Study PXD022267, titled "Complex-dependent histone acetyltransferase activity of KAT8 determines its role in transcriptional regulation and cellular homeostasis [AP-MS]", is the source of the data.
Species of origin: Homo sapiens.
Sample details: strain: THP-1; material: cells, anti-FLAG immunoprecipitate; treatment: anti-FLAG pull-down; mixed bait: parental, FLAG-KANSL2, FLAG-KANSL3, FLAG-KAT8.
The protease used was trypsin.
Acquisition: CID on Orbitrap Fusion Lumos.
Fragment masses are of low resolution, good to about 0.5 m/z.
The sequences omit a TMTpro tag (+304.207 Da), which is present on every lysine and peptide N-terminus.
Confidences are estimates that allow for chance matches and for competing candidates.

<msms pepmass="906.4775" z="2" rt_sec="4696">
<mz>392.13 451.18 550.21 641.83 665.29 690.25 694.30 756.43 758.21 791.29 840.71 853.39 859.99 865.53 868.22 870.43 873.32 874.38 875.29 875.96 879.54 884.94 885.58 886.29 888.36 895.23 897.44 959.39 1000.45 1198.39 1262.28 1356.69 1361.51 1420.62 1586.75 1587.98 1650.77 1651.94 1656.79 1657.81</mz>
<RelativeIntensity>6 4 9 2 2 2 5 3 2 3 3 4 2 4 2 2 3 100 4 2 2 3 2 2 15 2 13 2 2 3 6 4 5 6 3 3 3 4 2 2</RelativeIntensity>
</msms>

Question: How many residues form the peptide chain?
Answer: Peptide length = 10 residues.

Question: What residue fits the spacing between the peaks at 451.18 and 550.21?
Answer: Here the gap is 99.03, a match for valine (V) with its residue mass of 99.07.

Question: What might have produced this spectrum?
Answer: SPNSYFM[+15.9949]DVK
Posterior probability: 99%

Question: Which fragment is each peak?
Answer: 451.18 -> y1 +K, 550.21 -> y2 +V, 665.29 -> y3 +D, 959.39 -> y5 +FM[+15.9949], 1420.62 -> y9, 392.13 -> b1 +S, 690.25 -> b4 +PNS, 853.39 -> b5 +Y, 1000.45 -> b6 +F, 1361.51 -> b9 +M[+15.9949]DV, 897.44 -> precursor-H2O++

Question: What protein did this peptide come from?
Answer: Small ribosomal subunit protein eS27 (RPS27, P42677), residues 27 to 36 (not unique: other genes encoding it, 1).

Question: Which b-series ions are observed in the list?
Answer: b1, b4, b5, b6 and b9.

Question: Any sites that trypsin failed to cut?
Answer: None were missed.